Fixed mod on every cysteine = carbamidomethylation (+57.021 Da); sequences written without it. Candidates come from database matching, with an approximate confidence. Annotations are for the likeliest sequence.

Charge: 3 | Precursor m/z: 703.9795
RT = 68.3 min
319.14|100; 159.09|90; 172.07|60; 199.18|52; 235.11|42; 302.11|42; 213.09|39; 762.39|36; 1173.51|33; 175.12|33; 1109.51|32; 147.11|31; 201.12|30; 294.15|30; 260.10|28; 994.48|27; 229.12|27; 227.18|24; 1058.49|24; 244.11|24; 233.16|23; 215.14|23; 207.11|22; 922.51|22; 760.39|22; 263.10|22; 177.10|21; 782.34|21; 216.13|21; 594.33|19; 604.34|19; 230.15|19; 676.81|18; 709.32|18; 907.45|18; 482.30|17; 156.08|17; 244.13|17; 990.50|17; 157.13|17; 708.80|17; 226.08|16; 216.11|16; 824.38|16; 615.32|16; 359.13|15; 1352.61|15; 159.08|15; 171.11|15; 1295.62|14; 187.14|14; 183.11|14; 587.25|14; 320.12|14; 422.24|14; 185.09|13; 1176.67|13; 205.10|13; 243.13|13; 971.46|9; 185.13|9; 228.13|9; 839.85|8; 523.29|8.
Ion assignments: b3 319.14, immonium W 159.09, b2 172.07, b3-NH3 302.11, y10 1173.51, y10-CH4SO 1109.51, y1 147.11, y2 294.15, y9-CH4SO 994.48, y9 1058.49, y7-CH4SO 760.39, y13^2 782.34, y5 594.33, y2-CH4SO 230.15, y12-CH4SO^2 676.81, y8-CH4SO 907.45, y12^2 708.80, y7 824.38, int GWD 359.13, y12-CH4SO 1352.61, y10^2 587.25, y3 422.24, y8 971.46, y14^2 839.85, y4 523.29
ID: NGFIDFGWDSFDDATKM(ox)K - high
Mods: oxidation on M17 | Chemical formula: C95H132N22O31S | Calculated monoisotopic mass: 2108.9150 Da | Error: +0.8 ppm | Share of listed intensity explained: 46% | Cleavages seen: 14 of 17 | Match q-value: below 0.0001 | Taxon: Phaeodactylum tricornutum | Precursor neutral mass: 2108.917 Da

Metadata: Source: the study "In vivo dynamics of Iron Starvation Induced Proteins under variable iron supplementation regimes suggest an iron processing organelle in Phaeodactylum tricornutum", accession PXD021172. organism=Phaeodactylum tricornutum. The proteins had been digested by trypsin. MS used: Q Exactive Plus.